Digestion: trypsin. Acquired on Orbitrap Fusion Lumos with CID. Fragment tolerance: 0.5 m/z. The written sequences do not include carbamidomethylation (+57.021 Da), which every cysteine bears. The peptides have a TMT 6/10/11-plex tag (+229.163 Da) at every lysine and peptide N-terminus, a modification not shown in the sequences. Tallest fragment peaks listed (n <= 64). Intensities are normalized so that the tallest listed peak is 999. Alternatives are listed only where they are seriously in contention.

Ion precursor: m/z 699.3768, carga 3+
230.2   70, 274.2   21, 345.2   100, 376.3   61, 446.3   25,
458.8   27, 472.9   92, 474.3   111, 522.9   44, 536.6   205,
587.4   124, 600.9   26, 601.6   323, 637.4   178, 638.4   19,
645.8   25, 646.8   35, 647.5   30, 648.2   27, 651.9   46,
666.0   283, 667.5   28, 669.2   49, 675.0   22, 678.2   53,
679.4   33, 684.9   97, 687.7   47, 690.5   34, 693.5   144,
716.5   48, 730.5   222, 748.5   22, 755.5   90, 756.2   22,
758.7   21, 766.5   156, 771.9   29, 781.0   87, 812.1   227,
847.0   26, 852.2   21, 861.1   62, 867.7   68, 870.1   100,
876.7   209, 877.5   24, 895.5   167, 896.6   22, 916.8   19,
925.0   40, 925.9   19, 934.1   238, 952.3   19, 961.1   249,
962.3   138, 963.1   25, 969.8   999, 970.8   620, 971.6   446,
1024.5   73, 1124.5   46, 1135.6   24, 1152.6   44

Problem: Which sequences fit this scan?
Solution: DEIKQEEETCK
Confidence: very strong
Other candidates: n/a

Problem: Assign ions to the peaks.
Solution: 345.2 = b1, 376.3 = y1, 446.3 = a2, 472.9 = b4^2+, 474.3 = b2, 587.4 = b3, 601.6 = b6^2+, 637.4 = y3, 638.4 = y3 13C, 666.0 = b7^2+, 693.5 = prec-18^3+, 730.5 = b8^2+, 748.5 = y4-18, 755.5 = y8^2+, 766.5 = y4, 781.0 = b9^2+, 812.1 = y9^2+, 861.1 = b10^2+, 876.7 = y10^2+, 895.5 = y5, 896.6 = y5 13C, 1024.5 = y6, 1152.6 = y7

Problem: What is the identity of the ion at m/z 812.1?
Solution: The peak at m/z 812.1 is y9^2+: the last 9 residues (IKQEEETCK), charge 2+.